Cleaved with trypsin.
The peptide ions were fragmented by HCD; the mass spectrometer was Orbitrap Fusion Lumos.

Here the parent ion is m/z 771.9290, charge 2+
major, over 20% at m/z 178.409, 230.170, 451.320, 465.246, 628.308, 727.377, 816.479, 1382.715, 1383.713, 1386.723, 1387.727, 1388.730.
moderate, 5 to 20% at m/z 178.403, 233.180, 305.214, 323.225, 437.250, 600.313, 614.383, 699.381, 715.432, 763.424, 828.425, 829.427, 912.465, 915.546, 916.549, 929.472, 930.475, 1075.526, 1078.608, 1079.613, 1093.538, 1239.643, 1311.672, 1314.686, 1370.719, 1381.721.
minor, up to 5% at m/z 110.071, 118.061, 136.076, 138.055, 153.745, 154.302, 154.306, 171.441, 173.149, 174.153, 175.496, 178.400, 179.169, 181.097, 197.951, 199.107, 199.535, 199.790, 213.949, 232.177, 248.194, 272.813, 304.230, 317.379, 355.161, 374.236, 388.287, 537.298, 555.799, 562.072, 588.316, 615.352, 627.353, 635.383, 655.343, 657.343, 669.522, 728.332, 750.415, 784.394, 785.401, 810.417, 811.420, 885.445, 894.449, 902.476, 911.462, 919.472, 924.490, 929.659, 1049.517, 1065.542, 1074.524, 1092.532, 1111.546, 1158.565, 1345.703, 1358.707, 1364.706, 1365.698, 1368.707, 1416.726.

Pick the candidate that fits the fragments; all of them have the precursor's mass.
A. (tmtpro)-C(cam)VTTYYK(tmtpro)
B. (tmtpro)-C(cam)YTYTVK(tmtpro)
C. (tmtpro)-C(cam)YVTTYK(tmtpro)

C

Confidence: 99%
Marked peaks: 136.076: imm Y, 305.214: tag ion, 437.250: a1, 451.320: y1, 465.246: b1, 600.313: a2, 614.383: y2, 628.308: b2, 699.381: a3, 715.432: y3, 727.377: b3, 810.417: b4-H2O, 811.420: b4-H2O isotope, 816.479: y4, 828.425: b4, 911.462: b5-H2O, 915.546: y5, 929.472: b5, 1074.524: b6-H2O, 1078.608: y6, 1092.532: b6